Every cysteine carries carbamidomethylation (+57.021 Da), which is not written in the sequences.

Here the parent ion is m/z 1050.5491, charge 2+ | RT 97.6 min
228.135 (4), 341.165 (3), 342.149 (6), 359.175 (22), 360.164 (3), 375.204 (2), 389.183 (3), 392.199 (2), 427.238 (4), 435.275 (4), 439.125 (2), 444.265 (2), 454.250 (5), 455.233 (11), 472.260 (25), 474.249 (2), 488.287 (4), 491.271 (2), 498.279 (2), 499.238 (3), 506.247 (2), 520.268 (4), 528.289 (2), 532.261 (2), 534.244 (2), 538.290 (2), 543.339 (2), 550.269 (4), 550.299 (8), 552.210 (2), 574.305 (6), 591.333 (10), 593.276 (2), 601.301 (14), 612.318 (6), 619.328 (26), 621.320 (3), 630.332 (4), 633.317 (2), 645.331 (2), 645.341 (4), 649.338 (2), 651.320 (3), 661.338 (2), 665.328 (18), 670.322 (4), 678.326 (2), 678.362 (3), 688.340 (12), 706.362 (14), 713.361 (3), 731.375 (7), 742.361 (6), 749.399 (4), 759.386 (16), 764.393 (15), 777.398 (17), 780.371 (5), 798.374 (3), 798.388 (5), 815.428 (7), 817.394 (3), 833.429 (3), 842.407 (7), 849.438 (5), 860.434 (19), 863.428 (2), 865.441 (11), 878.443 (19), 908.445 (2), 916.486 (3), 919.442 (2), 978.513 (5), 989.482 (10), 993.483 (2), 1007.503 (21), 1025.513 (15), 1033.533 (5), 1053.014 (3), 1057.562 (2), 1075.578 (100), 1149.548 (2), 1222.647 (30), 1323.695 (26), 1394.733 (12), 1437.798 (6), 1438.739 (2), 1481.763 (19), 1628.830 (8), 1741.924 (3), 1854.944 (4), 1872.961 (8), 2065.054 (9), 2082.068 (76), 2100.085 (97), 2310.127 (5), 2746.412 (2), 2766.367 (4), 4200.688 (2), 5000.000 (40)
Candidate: QVMLFSATFPLTVDDFIR (secure)
Modifications: none
Formula: C98H150N22O27S
Share of listed intensity explained: 64%
Cleavages seen: 13 of 17
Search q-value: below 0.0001
Precursor neutral mass: 2099.084 Da
Residues whose order the peaks leave open: Q1-V2, P10-L11, F16-R18
Annotated peaks: 228.135 is b2; 341.165 is b3-H2O; 342.149 is b3-NH3; 359.175 is b3; 392.199 is int MLF; 435.275 is y3; 444.265 is a4; 454.250 is b4-H2O; 455.233 is b4-NH3; 472.260 is b4; 491.271 is int VMLF; 538.290 is y9++; 550.299 is y4; 591.333 is a5; 619.328 is b5; 665.328 is y5; 678.362 is a6; 706.362 is b6; 749.399 is a7; 759.386 is b7-H2O; 764.393 is y6; 777.398 is b7; 860.434 is b8-H2O; 865.441 is y7; 878.443 is b8; 1007.503 is b9-H2O; 1025.513 is b9; 1057.562 is y9-H2O; 1075.578 is y9; 1222.647 is y10; 1323.695 is y11; 1394.733 is y12; 1481.763 is y13; 1628.830 is y14; 1741.924 is y15; 1854.944 is y16-H2O; 1872.961 is y16; 2100.085 is parent

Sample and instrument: The sample was sourced from Adineta vaga. The sample: material: whole animal soluble protein extract. Digestion protease: trypsin. The instrument was timsTOF Pro.